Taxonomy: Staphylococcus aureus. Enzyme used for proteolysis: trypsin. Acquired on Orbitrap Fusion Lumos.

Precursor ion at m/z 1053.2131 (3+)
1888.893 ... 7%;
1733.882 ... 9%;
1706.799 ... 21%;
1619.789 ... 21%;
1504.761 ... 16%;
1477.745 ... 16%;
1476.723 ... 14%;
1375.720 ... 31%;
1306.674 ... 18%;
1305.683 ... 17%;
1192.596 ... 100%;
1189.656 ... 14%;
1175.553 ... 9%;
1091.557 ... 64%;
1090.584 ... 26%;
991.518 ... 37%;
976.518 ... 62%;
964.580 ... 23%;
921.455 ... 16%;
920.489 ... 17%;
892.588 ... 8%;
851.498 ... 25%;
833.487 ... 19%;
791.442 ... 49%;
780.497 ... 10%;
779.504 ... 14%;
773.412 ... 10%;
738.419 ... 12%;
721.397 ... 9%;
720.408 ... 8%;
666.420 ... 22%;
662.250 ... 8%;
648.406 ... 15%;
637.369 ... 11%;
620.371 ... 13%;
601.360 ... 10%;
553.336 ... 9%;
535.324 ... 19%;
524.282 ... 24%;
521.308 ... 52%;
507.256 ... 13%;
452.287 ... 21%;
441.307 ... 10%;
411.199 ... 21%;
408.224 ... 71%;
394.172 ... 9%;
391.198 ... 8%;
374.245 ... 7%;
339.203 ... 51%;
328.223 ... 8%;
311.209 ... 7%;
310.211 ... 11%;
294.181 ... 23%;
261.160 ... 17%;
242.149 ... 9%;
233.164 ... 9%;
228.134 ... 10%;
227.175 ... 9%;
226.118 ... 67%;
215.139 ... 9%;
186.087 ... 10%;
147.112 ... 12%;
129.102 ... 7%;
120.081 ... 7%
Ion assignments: 147.112 y1, 294.181 y2, 408.224 y3, 521.308 y4, 261.160 y4^2, 620.371 y5, 791.442 y7, 976.518 y9, 1091.557 y10, 1192.596 y11, 1305.683 y12, 1476.723 y14, 1706.799 y16, 991.518 y27^3, 186.087 b2, 411.199 b4, 524.282 b5, 637.369 b6, 738.419 b7, 851.498 b8, 964.580 b9, 129.102 y1-H2O, 391.198 y3-NH3, 1175.553 y11-NH3, 1888.893 y18-CH4SO, 1477.745 y27-H2O^2, 394.172 b4-NH3, 507.256 b5-NH3, 720.408 b7-H2O, 721.397 b7-NH3, 833.487 b8-H2O, 215.139 internal LT, 226.118 internal PQ, 227.175 internal IL, 228.134 internal QV, 242.149 internal QI, 310.211 internal ILT-H2O, 328.223 internal ILT, 339.203 internal PQI, 441.307 internal ILTL, 452.287 internal PQIL, 553.336 internal PQILT, 666.420 internal PQILTL, 120.081 imm F
Best match: ANPQILTLLLQVM[Oxidation]DDGNLTDGQGNVINFK
Assignment confidence: very strong, 99%
PTMs: oxidation on M13 | Calculated mass: 3156.6125 Da | Error: +1.6 ppm | Explained intensity: 78% | Bond coverage: 19 of 28 | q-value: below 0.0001 | Source protein: ATP-dependent Clp protease ATP-binding subunit ClpL (clpL, Q99R88) | Location: 535-563 | Organism: Staphylococcus aureus | Residues the ladder does not order: A1-N2, P3-Q4, L10-M13, G16-N17, G21-Q22, G23-N24